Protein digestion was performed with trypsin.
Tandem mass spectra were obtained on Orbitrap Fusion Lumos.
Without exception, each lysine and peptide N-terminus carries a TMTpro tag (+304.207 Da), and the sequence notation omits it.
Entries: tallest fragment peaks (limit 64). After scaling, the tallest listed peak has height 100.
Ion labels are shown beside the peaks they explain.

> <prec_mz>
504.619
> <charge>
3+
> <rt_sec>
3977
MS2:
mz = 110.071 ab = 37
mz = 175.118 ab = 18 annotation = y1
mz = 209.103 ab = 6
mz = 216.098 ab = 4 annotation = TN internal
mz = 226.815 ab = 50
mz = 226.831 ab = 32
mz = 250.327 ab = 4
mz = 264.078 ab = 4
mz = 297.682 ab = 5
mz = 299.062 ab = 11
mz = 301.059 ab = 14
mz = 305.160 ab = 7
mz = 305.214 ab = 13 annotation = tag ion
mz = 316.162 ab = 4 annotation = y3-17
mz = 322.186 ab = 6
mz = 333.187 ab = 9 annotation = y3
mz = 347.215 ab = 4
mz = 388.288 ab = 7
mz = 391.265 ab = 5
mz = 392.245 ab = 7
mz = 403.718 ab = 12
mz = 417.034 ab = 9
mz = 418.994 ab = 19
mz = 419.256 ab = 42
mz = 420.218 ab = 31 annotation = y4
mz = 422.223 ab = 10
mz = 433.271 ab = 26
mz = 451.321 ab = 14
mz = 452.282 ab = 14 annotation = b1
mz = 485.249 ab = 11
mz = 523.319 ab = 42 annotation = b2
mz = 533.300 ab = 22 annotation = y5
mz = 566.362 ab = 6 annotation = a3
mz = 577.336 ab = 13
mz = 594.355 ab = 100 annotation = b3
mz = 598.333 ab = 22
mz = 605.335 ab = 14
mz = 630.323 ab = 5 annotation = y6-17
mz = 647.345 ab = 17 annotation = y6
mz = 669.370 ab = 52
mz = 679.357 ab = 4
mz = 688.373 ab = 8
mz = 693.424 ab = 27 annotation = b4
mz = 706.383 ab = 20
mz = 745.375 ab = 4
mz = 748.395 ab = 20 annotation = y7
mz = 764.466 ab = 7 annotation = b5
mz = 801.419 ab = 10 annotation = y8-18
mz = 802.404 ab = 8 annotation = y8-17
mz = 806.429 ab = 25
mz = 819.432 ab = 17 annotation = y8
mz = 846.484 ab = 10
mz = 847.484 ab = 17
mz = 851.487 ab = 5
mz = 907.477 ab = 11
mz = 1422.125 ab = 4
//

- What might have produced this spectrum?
  #1 FAAVATNLSTGR (confidence 0.99)
Likely interfering peptide: NWTHAIYFR (3+, m/z 504.61): 322.19: y2 | 485.25: y3 | 598.33: y4 | 605.34: b2 | 669.37: y5 | 706.38: b3 | 806.43: y6 | 907.48: y7